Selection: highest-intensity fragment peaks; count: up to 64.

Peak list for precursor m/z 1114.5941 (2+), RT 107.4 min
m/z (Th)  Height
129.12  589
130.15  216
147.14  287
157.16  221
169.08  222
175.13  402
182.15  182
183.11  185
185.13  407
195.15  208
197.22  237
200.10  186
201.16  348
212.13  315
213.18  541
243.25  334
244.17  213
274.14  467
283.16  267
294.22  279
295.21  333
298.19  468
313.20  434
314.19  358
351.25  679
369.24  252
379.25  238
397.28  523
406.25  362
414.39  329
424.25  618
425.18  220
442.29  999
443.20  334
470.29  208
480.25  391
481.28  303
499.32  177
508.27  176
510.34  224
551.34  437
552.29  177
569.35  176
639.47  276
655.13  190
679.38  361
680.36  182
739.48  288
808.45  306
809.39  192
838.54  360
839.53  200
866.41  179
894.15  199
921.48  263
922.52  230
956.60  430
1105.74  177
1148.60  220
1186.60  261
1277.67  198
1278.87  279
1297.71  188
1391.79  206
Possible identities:
  KALEPAEVLENLLEQAEGFK (99%)
PTMs: none
Theoretical neutral mass: 2227.1736 Da
Precursor error: +0.0 ppm
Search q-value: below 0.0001
Precursor neutral mass: 2227.174 Da
Residues whose order the peaks leave open: K1-A2, P5-E7, N11-L12
Identified fragments: 129.12 y1-H2O, 147.14 y1, 182.15 b2-H2O, 183.11 b2-NH3, 200.10 b2, 294.22 y2, 295.21 b3-H2O, 313.20 b3, 351.25 y3, 424.25 b4-H2O, 442.29 b4, 443.20 b4 13C, 480.25 y4, 551.34 y5, 552.29 y5 13C, 639.47 y11 2+, 679.38 y6, 680.36 y6 13C, 739.48 b7, 808.45 y7, 809.39 y7 13C, 838.54 b8, 839.53 b8 13C, 894.15 y16 2+, 921.48 y8, 1105.74 precursor-H2O 2+, 1148.60 y10, 1277.67 y11

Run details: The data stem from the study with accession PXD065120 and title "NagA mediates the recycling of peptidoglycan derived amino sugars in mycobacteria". This one is from Mycolicibacterium smegmatis. Experimental condition: material: whole cells; medium: Middlebrook 7H9; time: mid-exponential phase (OD600 0.8); genotype: wild type. Proteins were digested with trypsin. The mass spectrometer used for acquisition was Orbitrap Fusion. MS2 resolution: low (0.5 m/z tolerance).